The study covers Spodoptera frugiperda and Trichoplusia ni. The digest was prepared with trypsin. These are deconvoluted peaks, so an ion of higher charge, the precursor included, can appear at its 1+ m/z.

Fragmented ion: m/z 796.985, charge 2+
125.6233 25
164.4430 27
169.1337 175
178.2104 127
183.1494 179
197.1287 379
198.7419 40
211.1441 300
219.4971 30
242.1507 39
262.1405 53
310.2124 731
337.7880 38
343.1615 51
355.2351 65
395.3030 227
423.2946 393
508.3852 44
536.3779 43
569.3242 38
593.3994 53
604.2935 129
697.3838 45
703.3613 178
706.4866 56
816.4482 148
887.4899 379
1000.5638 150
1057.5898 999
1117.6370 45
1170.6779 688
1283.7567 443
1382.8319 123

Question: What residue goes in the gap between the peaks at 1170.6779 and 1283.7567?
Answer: The two peaks differ by 113.0788; this matches leucine or isoleucine (L/I), residue mass 113.0841.

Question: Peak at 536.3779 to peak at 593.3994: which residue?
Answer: Observed 57.0215, residue mass 57.0215, matched to glycine (G).

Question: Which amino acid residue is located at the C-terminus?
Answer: That is lysine (K).

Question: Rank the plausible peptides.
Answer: LPVLLGLALVQDVDK
Match confidence: 0.99
Next best: none close

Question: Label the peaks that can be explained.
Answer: 169.1337 int. PV-CO | 183.1494 a2 | 197.1287 int. PV | 211.1441 b2 | 242.1507 int. GLA | 262.1405 y2 | 310.2124 b3 | 343.1615 int. VQD | 355.2351 int. LGLA | 395.3030 a4 | 423.2946 b4 | 508.3852 a5 | 536.3779 b5 | 593.3994 b6 | 604.2935 y5 | 703.3613 y6 | 706.4866 b7 | 816.4482 y7 | 887.4899 y8 | 1000.5638 y9 | 1057.5898 y10 | 1170.6779 y11 | 1283.7567 y12 | 1382.8319 y13

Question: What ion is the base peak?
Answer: m/z 1057.5898: y10, the last 10 residues (GLALVQDVDK), charge 1+.

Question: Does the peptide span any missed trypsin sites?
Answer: No, none.

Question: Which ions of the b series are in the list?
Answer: b2, b3, b4, b5, b6 and b7.